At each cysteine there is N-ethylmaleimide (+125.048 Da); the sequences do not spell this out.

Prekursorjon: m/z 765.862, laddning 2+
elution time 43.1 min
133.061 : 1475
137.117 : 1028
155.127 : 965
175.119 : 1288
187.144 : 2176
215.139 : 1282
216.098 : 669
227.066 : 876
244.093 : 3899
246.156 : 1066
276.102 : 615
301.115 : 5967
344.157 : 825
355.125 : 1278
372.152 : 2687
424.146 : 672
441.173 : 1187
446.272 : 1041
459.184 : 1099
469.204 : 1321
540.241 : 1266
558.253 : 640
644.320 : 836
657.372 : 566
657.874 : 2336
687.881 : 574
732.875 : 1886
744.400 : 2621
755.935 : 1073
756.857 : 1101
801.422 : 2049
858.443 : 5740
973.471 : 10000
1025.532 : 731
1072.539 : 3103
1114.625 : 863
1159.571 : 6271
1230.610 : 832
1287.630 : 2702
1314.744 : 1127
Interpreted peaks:
m/z 175.119: y1 +R
m/z 246.156: y2 +A
m/z 446.272: y4 +SL
m/z 744.400: y7 +PSN
m/z 801.422: y8 +G
m/z 858.443: y9 +G
m/z 973.471: y10 +D
m/z 1072.539: y11 +V
m/z 1159.571: y12 +S
m/z 1230.610: y13 +A
m/z 1287.630: y14 +G
m/z 644.320: y14++
m/z 244.093: b2 +DQ
m/z 301.115: b3 +G
m/z 372.152: b4 +A
m/z 459.184: b5 +S
m/z 558.253: b6 +V
m/z 227.066: b2-NH3
m/z 355.125: b4-NH3
m/z 441.173: b5-H2O
m/z 540.241: b6-H2O
m/z 216.098: a2
m/z 344.157: a4
m/z 756.857: precursor-H2O++
Ranking:
1. DQGASVDGGPSNSLAR - 0.99
Chemical formula: C60H99N21O26
Bond coverage: 11 of 15
Organism: Drosophila melanogaster
Measured neutral mass: 1529.709 Da

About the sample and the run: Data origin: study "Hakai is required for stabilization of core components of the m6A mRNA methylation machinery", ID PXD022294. Taxonomy: Drosophila melanogaster. Recorded for this sample: strain: S2R+; material: cells; silac mix: Hakai knockdown (heavy) vs lacZ control knockdown (light), forward. The digesting enzyme was trypsin. Spectra were acquired by HCD fragmentation; the instrument was Q Exactive Plus.